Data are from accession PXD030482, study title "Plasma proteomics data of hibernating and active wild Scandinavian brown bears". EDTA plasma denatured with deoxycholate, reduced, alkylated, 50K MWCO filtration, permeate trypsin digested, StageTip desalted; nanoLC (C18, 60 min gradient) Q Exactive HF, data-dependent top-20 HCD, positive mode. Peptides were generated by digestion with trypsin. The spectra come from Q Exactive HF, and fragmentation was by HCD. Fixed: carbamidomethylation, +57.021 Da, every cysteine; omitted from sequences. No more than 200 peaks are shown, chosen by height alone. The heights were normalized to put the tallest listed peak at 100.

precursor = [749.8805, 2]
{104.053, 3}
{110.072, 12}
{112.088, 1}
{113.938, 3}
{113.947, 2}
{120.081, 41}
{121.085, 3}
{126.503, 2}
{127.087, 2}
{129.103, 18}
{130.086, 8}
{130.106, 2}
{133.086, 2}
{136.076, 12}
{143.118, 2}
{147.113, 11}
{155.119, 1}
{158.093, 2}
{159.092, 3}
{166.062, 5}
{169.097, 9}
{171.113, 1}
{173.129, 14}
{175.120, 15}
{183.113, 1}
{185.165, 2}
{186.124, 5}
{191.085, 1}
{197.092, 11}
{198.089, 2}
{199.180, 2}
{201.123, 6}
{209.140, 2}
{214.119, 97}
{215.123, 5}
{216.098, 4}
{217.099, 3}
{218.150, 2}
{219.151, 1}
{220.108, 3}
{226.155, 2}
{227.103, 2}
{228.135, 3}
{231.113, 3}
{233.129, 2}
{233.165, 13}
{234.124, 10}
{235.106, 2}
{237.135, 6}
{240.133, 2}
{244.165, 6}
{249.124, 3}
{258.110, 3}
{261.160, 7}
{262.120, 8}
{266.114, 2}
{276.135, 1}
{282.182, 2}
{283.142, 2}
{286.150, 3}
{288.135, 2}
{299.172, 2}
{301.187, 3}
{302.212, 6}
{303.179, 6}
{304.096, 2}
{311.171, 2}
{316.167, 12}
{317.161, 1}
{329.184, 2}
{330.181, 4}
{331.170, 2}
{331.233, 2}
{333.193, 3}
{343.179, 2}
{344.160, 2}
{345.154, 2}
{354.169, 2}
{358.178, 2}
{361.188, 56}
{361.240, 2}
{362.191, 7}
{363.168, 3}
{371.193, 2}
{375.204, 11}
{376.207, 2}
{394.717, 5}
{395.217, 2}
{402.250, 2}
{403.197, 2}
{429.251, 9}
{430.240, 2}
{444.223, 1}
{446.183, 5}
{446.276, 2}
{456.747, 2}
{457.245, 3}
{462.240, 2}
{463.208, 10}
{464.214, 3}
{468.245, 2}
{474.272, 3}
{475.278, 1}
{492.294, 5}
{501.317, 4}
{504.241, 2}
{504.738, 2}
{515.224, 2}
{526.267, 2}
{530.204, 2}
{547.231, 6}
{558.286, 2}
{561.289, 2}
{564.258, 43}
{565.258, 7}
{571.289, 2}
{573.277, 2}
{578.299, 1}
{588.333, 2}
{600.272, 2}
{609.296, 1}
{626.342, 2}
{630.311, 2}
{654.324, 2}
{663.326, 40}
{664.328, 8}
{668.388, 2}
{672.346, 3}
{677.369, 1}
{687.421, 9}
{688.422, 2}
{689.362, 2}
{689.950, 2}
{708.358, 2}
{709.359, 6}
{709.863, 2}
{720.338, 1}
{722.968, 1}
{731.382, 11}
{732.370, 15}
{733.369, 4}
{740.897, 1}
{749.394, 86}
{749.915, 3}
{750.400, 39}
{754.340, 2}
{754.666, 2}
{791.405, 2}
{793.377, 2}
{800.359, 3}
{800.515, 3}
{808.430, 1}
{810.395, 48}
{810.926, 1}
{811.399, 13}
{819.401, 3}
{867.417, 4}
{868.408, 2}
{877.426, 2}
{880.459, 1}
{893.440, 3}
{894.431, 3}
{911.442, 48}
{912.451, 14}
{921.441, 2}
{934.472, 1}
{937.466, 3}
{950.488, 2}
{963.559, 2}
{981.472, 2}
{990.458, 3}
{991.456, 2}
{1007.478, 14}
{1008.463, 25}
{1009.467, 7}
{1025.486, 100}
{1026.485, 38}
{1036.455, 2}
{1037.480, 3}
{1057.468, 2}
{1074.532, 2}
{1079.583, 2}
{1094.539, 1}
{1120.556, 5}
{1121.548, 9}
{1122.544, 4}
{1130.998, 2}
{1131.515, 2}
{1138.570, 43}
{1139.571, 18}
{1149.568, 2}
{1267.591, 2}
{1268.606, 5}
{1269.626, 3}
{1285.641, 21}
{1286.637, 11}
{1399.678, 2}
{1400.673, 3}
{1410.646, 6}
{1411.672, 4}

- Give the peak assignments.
  175.120 [y1 +R], 303.179 [y2 +Q], 463.208 [y3 +C], 564.258 [y4 +T], 663.326 [y5 +V], 810.395 [y6 +F], 911.442 [y7 +T], 1025.486 [y8 +N], 1138.570 [y9 +L], 1285.641 [y10 +F], 1399.678 [y11 +N], 214.119 [b2 +VN], 361.188 [b3 +F], 474.272 [b4 +L], 689.362 [b6 +NT], 158.093 [y1-NH3], 286.150 [y2-NH3], 446.183 [y3-NH3], 547.231 [y4-NH3], 893.440 [y7-H2O], 1007.478 [y8-H2O], 1008.463 [y8-NH3], 504.241 [y8-H2O 2+], 504.738 [y8-NH3 2+], 1120.556 [y9-H2O], 1121.548 [y9-NH3], 1268.606 [y10-NH3], 197.092 [b2-NH3], 343.179 [b3-H2O], 344.160 [b3-NH3], 457.245 [b4-NH3], 571.289 [b5-NH3], 819.401 [b7-NH3], 186.124 [a2], 333.193 [a3], 446.276 [a4], 173.129 [int VT-CO], 183.113 [int VT-H2O], 198.089 [int NT-H2O], 201.123 [int VT], 216.098 [int NT], 228.135 [int LN], 231.113 [int TF-H2O], 233.165 [int FL-CO], 234.124 [int NF-CO], 249.124 [int TF], 261.160 [int FL], 262.120 [int NF], 311.171 [int LNT-H2O], 329.184 [int LNT], 363.168 [int NTF], 375.204 [int NFL], 112.088 [immonium R-NH3], 120.081 [immonium F], 121.085 [immonium F isotope], 215.123 [b2 isotope], 362.191 [b3 isotope], 376.207 [int NFL isotope], 464.214 [y3 isotope], 475.278 [b4 isotope], 565.258 [y4 isotope], 664.328 [y5 isotope], 811.399 [y6 isotope], 912.451 [y7 isotope], 1009.467 [y8-NH3 isotope], 1026.485 [y8 isotope], 1122.544 [y9-NH3 isotope], 1139.571 [y9 isotope], 1286.637 [y10 isotope], 1400.673 [y11 isotope]

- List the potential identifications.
  VNFLNTFVTCQR - secure